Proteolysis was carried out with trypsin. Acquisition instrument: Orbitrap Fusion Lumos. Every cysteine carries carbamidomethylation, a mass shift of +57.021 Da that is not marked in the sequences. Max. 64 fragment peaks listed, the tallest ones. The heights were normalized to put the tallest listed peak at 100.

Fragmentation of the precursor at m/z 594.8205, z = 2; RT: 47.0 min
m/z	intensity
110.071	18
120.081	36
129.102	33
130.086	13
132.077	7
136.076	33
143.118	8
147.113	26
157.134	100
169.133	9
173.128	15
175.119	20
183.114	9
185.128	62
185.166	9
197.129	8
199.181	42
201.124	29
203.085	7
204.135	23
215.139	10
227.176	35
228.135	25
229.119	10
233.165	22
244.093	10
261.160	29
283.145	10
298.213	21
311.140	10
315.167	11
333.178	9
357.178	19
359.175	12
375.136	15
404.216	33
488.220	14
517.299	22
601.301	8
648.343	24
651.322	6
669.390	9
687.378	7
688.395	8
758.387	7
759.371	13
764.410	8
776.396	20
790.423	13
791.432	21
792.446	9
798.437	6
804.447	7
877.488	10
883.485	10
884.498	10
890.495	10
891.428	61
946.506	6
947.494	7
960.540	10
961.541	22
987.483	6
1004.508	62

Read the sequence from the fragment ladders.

A neutral mass of 1187.626 Da follows from the precursor at m/z 594.8205 with charge 2+.

The y series goes from the C-terminus, and its starting value is water plus a proton (19.018):
y1 147.113: +128.095 = K
y2 204.135: +57.022 = G
y3 333.178: +129.043 = E
y4 404.216: +71.038 = A
y5 517.299: +113.083 = L/I
y6 648.343: +131.044 = M
y7 776.396: +128.053 = Q
y8 891.428: +115.032 = D
y9 1004.508: +113.080 = L/I
Mass difference, last y ion to MH+: 184.13 = a mass that would fit A + L/I

The b ions, taken from the N-terminus, build up from a proton (1.007):
b2 185.128: +184.121 = a mass that would fit A + L/I
b3 298.213: +113.085 = L/I

What the steps support is (184.121 Da)LDQMLAEGK; they leave the rest open. Mass does not tell L from I, so L stands for either.

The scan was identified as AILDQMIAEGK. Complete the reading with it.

The gap of 184.121 is AI, calculated 184.121.
Total: 1187.622 Da calculated, 1187.626 Da from the precursor.

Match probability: 0.99
Fragment annotation: 129.102 y1-18, 130.086 y1-17, 147.113 y1, 157.134 a2, 185.128 b2, 199.181 internal IL-28, 201.124 internal LD-28, 204.135 y2, 227.176 internal IL, 229.119 internal LD, 244.093 internal DQ, 298.213 b3, 315.167 y3-18, 333.178 y3, 357.178 internal LDQ, 375.136 internal DQM, 404.216 y4, 488.220 internal LDQM, 517.299 y5, 648.343 y6, 758.387 y7-18, 759.371 y7-17, 776.396 y7, 891.428 y8, 987.483 y9-17, 1004.508 y9